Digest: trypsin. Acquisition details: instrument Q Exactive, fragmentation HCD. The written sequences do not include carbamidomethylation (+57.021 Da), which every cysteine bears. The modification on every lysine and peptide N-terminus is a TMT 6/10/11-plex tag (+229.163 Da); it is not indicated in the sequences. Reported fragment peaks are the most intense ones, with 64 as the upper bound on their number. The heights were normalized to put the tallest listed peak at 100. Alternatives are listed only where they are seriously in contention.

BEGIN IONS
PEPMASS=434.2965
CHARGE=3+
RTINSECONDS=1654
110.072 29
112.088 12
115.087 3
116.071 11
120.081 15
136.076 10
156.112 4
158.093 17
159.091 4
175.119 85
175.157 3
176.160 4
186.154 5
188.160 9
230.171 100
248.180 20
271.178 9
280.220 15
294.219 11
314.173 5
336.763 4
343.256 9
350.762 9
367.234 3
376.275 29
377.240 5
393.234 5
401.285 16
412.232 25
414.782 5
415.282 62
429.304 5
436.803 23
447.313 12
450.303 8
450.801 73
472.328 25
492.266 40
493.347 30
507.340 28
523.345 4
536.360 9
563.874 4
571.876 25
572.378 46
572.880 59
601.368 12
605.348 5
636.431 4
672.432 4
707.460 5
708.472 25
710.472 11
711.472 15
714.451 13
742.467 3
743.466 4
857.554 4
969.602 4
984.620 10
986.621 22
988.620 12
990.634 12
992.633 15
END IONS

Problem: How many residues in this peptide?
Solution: It contains 7 residues.

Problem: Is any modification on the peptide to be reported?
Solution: No reportable modification.

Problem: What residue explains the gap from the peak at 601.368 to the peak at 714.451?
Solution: They sit 113.083 apart, and that matches leucine or isoleucine (L/I) (residue mass 113.084).

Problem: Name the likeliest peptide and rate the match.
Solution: KLEALIR
Reliability: almost certain, 99%

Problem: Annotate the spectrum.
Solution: immonium R-NH3 = 112.088, y1-NH3 = 158.093, y1 = 175.119, whole tag = 230.171, y2-NH3 = 271.178, b1++ = 294.219, internal LEA = 314.173, b2++ = 350.762, y3 = 401.285, b3++ = 415.282, b4++ = 450.801, y4 = 472.328, b5++ = 507.340, y5 = 601.368, y6 = 714.451

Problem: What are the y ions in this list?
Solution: y1, y3, y4, y5 and y6.

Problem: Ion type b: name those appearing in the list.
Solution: b1, b2, b3, b4 and b5.